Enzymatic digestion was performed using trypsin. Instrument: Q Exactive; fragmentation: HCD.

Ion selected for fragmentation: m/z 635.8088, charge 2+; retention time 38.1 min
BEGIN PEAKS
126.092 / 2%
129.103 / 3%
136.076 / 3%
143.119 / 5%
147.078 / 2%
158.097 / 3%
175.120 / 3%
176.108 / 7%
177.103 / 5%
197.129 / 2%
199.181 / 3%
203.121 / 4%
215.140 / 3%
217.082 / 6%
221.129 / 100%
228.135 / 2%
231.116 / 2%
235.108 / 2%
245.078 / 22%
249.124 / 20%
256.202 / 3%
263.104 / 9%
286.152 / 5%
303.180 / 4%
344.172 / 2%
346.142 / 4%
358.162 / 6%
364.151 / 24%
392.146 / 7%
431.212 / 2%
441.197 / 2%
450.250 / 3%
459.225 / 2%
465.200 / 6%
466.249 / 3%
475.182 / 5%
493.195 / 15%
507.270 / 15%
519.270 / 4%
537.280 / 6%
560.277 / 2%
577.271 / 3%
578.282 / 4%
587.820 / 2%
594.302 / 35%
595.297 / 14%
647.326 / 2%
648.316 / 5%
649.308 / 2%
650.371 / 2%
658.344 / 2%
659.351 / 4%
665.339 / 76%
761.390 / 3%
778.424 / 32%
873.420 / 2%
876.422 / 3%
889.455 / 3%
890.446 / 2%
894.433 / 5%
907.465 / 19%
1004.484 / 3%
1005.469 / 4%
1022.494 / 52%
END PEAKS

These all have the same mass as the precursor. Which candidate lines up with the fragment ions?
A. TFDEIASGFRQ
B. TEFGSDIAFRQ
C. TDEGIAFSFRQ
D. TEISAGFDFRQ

It's A: TFDEIASGFRQ. Matched b and y ions stand at 12 for A, 3 for B, 5 for C and 4 for D.

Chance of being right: 99%
Matched peaks: 221.13 a2, 665.34 y6, 1022.49 y9, 594.30 y5, 778.42 y7, 364.15 b3, 245.08 internal DE, 249.12 b2, 907.47 y8, 493.20 b4, 507.27 y4, 263.10 internal FD, 392.15 internal FDE, 358.16 internal DEI, 217.08 internal DE-CO, 465.20 a4, 286.15 y2-NH3, 648.32 y6-NH3, 475.18 b4-H2O, 346.14 b3-H2O, 1005.47 y9-NH3, 303.18 y2, 889.46 y8-H2O, 1004.48 y9-H2O, 577.27 y5-NH3, 450.25 y3, 761.39 y7-NH3, 235.11 internal FD-CO, 647.33 y6-H2O, 231.12 b2-H2O, 890.45 y8-NH3, 147.08 y1